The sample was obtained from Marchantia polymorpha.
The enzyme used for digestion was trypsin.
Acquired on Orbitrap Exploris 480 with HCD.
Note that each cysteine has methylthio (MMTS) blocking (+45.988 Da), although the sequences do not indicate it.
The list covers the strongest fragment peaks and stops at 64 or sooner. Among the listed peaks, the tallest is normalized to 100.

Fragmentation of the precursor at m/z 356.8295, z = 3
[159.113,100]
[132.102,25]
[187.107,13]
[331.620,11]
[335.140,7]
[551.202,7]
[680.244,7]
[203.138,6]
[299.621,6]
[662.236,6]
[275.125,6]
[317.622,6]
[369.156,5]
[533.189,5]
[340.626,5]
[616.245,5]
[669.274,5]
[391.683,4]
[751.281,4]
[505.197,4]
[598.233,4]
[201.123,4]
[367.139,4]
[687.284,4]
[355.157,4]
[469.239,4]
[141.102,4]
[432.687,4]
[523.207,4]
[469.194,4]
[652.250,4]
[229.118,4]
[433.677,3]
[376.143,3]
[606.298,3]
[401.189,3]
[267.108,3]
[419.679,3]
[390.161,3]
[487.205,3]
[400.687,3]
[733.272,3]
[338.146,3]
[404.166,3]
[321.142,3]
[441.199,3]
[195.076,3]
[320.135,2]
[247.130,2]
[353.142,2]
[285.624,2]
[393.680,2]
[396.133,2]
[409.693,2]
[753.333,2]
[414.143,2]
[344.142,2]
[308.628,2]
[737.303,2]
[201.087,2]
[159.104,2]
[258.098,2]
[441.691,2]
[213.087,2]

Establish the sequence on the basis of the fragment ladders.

The precursor has m/z 356.8295 and charge 3+, which gives a neutral mass of 1067.467 Da.

y series, read from the C-terminus, beginning at water plus a proton (19.018):
y1 132.102: +113.084 = L/I
y2 203.138: +71.036 = A
y4 469.239: +266.101 = maybe E + H; order not shown
y5 606.298: +137.059 = H
y6 753.333: +147.035 = M(+15.99)
Delta mass, final y ion to intact peptide (MH+): 315.14 = maybe E + W; order not shown

b series | from N-terminus | start H+ (1.007):
b2 187.107: +186.100 = maybe S + V; order not shown
b? 737.303: +550.196 = residues not identified by this step
From: last b ion; to: whole peptide (MH+ - H2O); difference: 313.16 = residues not identified by this step

From b 187.107, y 753.333 and the neutral mass: 129.04 = E
From b 737.303, y 469.239 and the neutral mass: 137.06 = H
From b 737.303, y 203.138 and the neutral mass: 129.04 = E

The steps fix [gap 186.100]EM(ox)HHEAL, where a mass stands for residues that they leave open. L = Leu or Ile.

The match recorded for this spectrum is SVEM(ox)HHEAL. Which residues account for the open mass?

SV weighs 186.100, for the gap of 186.100.
The peptide's calculated mass is 1067.471 Da.

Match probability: 0.99
Peak labels: 132.102 is y1, 159.113 is a2, 187.107 is b2, 201.087 is internal EA, 201.123 is internal VE-CO, 203.138 is y2, 229.118 is internal VE, 247.130 is internal HH-CO, 267.108 is internal HE, 275.125 is internal HH, 320.135 is internal HEA-H2O, 338.146 is internal HEA, 369.156 is b6^2, 396.133 is internal EM(ox)H-H2O, 404.166 is internal HHE, 409.693 is y7-CH4SO^2, 414.143 is internal EM(ox)H, 432.687 is y7-H2O^2, 433.677 is b7^2, 441.691 is y7^2, 469.194 is b8^2, 469.239 is y4, 551.202 is internal EM(ox)HH, 606.298 is y5, 737.303 is b6, 753.333 is y6